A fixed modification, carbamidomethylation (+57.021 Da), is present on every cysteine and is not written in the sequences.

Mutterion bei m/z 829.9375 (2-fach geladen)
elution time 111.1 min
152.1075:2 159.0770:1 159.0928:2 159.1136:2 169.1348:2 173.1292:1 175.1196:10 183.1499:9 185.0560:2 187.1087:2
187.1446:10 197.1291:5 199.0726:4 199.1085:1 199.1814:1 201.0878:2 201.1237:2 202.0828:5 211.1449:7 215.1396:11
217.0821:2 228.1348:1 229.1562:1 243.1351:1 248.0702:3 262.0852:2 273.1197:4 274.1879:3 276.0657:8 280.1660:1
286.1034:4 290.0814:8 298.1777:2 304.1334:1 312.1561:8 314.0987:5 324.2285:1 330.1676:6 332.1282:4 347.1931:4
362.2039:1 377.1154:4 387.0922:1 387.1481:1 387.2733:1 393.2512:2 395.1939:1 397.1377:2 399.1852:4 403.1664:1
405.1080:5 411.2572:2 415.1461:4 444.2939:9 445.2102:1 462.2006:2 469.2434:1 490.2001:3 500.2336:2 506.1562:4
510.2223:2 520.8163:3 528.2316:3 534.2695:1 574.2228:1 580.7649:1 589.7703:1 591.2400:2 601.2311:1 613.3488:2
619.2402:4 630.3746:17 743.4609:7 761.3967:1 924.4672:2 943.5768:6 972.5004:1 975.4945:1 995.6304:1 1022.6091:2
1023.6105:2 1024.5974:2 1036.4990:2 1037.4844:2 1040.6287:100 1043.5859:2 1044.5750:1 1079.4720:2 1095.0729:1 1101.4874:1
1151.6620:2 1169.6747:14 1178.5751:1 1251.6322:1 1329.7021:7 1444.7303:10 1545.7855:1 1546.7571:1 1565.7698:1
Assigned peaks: y1 +R 175.1196, y2 +V 274.1879, y3 +L 387.2733, y4 +G 444.2939, y5 +W 630.3746, y6 +I 743.4609, y8 +IS 943.5768, y9 +P 1040.6287, y9++ 520.8163, y10 +E 1169.6747, y11 +C 1329.7021, y12 +D 1444.7303, y13 +T 1545.7855, b2 +LT 215.1396, b3 +D 330.1676, b4 +C 490.2001, b5 +E 619.2402, y5-NH3 613.3488, y9-H2O 1022.6091, y9-NH3 1023.6105, y10-H2O 1151.6620, b2-H2O 197.1291, b3-H2O 312.1561, b5-H2O 601.2311, a2 187.1446, a4 462.2006, int IS-CO 173.1292, int PI-CO 183.1499, int TD-H2O 199.0726, int IS 201.1237, int PI 211.1449, int TD 217.0821, int DC-CO 248.0702, int CE-CO 262.0852, int DC 276.0657, int PIS-H2O 280.1660, int CE 290.0814, int PIS 298.1777, int TDC 377.1154, int DCE 405.1080, int TDCE 506.1562, immonium W 159.0928
Proposed sequence: LTDCEPISIWGLVR (99%)
PTMs: only the fixed ones; Elemental formula: C74H119N19O22S; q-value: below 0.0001; Protein match: Multiple inositol polyphosphate phosphatase 1 (A0A8R2AR02); Position in protein: 53-66; Species: Bombyx mori; Measured neutral mass: 1657.860 Da; Residues whose order the peaks leave open: I7-S8

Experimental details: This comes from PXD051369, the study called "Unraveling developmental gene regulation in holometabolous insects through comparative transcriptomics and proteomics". Sample organism: Bombyx mori. Conditions of this sample: material: whole animal; time: pupa, day 3 post-pupation; stage: pupa. The proteins had been digested by trypsin. Instrument = Orbitrap Exploris 480; fragmentation = HCD.